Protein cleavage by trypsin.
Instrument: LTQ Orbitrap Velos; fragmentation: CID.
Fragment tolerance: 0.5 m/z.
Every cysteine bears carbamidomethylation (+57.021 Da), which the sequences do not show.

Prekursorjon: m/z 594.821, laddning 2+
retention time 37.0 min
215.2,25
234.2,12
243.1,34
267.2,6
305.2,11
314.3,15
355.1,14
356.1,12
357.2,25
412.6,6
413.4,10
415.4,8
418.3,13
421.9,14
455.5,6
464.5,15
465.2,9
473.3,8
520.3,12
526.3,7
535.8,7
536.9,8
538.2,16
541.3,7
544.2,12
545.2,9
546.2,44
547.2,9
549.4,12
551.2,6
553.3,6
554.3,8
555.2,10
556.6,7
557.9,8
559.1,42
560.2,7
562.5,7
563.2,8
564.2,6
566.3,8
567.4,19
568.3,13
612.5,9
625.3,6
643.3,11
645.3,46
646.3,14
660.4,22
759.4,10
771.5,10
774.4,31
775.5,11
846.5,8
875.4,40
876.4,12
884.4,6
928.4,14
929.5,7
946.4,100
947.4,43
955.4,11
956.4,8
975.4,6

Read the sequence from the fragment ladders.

The precursor ion at m/z 594.821 carries charge 2+, so its neutral mass is 1187.627 Da.

y ladder from the C-terminus, baseline water + proton = 19.018:
y 305.2: +286.2 = an unresolved gap
y 418.3: +113.1 = L/I
y 546.2: +127.9 = K/Q
y 645.3: +99.1 = V
y 774.4: +129.1 = E
y 875.4: +101.0 = T
y 946.4: +71.0 = A
From the final y ion to the full peptide (MH+): 242.2 = a gap that could be E + L/I, or K/Q + N

From the N-terminus, the b series, with one proton (1.007) as its origin:
b2 243.1: +242.1 = a gap that could be E + L/I, or K/Q + N
b 544.2: +301.1 = a gap that could be D + W
b 643.3: +99.1 = V
b 884.4: +241.1 = a gap that could be K/Q + L/I
b 955.4: +71.0 = A
The gap from the last b ion to the whole peptide (MH+, less water) is 215.2, which corresponds to a gap that could be K/Q + S, or N + T

So far the sequence reads [gap 242.1]ATEV(K/Q)LA[gap 215.2], with masses in place of the unread parts. L is written for L/I.

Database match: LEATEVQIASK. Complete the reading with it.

LE accounts for the 242.1 gap (calc. 242.127).
SK accounts for the 215.2 gap (calc. 215.127).
The peptide's calculated mass is 1187.640 Da.

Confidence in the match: confident, 99%
Annotation: 215.2 [a_2] | 243.1 [b_2] | 305.2 [y_3] | 314.3 [y_6-H2O++ or b_3] | 418.3 [y_4] | 526.3 [b_5-H2O] | 538.2 [y_10++] | 544.2 [b_5] | 546.2 [y_5] | 547.2 [y_5 isotope] | 625.3 [b_6-H2O] | 643.3 [b_6] | 645.3 [y_6] | 646.3 [y_6 isotope] | 774.4 [y_7] | 775.5 [y_7 isotope] | 875.4 [y_8] | 876.4 [y_8 isotope] | 884.4 [b_8] | 946.4 [y_9] | 947.4 [y_9 isotope] | 955.4 [b_9] | 956.4 [b_9 isotope]